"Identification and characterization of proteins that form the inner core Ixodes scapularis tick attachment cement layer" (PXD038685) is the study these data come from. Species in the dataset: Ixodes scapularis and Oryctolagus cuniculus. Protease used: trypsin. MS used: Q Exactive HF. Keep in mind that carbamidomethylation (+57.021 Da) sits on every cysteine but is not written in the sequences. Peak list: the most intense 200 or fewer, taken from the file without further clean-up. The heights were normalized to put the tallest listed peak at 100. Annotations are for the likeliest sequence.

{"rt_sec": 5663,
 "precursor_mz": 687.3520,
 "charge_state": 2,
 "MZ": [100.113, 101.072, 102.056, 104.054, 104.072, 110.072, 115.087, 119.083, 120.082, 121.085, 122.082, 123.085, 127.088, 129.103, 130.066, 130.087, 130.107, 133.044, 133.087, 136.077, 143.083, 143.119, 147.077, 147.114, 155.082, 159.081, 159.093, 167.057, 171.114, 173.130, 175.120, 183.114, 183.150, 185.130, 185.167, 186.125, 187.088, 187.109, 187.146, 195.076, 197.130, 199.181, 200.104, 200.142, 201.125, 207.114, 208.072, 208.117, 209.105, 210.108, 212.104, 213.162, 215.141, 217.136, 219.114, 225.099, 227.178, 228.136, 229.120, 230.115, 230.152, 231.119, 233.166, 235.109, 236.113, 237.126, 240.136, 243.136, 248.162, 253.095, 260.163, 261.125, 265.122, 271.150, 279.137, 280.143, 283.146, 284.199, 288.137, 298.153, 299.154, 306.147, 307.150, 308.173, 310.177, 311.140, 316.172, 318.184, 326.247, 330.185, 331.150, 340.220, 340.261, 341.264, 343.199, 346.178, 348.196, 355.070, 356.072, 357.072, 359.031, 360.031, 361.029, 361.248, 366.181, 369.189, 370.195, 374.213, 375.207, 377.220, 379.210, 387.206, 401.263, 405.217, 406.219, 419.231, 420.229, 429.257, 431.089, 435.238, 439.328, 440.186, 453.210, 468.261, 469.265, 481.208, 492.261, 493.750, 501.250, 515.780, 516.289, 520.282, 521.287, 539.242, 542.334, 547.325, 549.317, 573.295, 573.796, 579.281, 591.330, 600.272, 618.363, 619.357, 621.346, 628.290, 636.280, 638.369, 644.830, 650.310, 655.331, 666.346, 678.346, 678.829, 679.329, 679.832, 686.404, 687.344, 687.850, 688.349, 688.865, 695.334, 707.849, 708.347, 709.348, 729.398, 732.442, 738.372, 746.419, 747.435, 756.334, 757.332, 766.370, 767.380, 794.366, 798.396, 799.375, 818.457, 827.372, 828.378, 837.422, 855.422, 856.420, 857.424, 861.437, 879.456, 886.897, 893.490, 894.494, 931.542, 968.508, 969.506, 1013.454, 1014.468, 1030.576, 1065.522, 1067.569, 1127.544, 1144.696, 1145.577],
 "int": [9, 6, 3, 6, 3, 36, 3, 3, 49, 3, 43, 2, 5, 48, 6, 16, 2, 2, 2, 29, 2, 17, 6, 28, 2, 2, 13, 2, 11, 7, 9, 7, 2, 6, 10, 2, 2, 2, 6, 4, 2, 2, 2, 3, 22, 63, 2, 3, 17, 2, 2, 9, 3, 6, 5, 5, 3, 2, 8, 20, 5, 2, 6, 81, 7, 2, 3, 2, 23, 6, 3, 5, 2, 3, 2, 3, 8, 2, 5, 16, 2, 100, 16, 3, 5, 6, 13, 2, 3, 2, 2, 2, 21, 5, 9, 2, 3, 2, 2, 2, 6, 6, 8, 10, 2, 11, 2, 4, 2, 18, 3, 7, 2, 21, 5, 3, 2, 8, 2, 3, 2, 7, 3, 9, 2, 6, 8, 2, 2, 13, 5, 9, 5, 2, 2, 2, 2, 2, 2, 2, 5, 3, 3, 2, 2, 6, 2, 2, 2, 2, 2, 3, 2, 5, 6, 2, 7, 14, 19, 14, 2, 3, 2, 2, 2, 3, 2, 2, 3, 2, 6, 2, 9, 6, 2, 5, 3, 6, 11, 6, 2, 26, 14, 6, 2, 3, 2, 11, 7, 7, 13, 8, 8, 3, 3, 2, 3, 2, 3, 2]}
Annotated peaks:
- y(1) +K, 147.114
- y(2) +T, 248.162
- y(3) +L, 361.248
- y(4) +W, 547.325
- y(5) +A, 618.363
- y(6) +Q, 746.419
- y(7) +F, 893.490
- y(8)++ +H, 515.780
- y(9) +D, 1145.577
- y(9)++, 573.295
- b(2) +DL, 229.120
- b(4) +DH, 481.208
- b(6) +FQ, 756.334
- b(7) +A, 827.372
- b(8) +W, 1013.454
- y(1)-H2O, 129.103
- y(1)-NH3, 130.087
- y(2)-H2O, 230.152
- y(6)-NH3, 729.398
- a(2), 201.125
- a(4), 453.210
- a(7), 799.375
- p-H2O++, 678.346
- p-NH3++, 678.829
- internal LDH, 366.181
- imm. Q, 101.072
- imm. H, 110.072
- imm. F, 120.082
- imm. W, 159.093
- imm. F isotope, 121.085
- y(1)-H2O isotope, 130.107
- y(9)++ isotope, 573.796
- p-NH3++ isotope, 679.329
- p-NH3++ 2nd isotope, 679.832
- b(6) isotope, 757.332
- b(7) isotope, 828.378
- y(7) isotope, 894.494
Proposed sequence: DLDHFQAWLTK
ID confidence: 99%
Mods: none; Share of listed intensity explained: 25%; Backbone bonds with an ion: 9 of 10; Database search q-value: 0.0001